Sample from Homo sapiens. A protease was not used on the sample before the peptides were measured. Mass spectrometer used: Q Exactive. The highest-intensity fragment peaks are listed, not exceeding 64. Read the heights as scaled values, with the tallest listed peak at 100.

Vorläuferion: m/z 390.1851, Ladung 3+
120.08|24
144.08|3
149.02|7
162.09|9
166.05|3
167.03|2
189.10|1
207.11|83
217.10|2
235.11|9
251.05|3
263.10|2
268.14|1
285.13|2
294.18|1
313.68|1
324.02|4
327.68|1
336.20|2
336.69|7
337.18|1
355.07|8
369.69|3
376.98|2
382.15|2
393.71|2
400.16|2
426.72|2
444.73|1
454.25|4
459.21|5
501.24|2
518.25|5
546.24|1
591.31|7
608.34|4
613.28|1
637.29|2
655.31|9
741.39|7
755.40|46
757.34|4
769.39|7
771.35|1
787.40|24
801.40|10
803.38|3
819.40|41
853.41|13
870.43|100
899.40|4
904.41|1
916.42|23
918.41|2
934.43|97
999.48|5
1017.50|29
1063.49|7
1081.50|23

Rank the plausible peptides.
SFDFHGRRM[+15.9949]
Probability: 99%

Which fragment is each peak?
166.05 = y1, 207.11 = a2, 217.10 = b2-H2O, 235.11 = b2, 263.10 = internal FD, 268.14 = y4 2+, 285.13 = internal FH, 400.16 = internal DFH, 459.21 = y7-NH3 2+, 518.25 = y4-NH3, 608.34 = y5-CH4SO, 655.31 = y5-NH3, 755.40 = y6-CH4SO, 819.40 = y6, 870.43 = y7-CH4SO, 916.42 = y7-H2O, 934.43 = y7, 1017.50 = y8-CH4SO, 1063.49 = y8-H2O, 1081.50 = y8

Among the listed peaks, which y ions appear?
y1, y4, y6, y7 and y8.

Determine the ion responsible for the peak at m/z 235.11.
m/z 235.11, ion b2, the first 2 residues (SF), charge 1+.

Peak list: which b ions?
b2.

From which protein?
Nucleoporin SEH1 (SEH1L, Q96EE3), residues 19 to 27.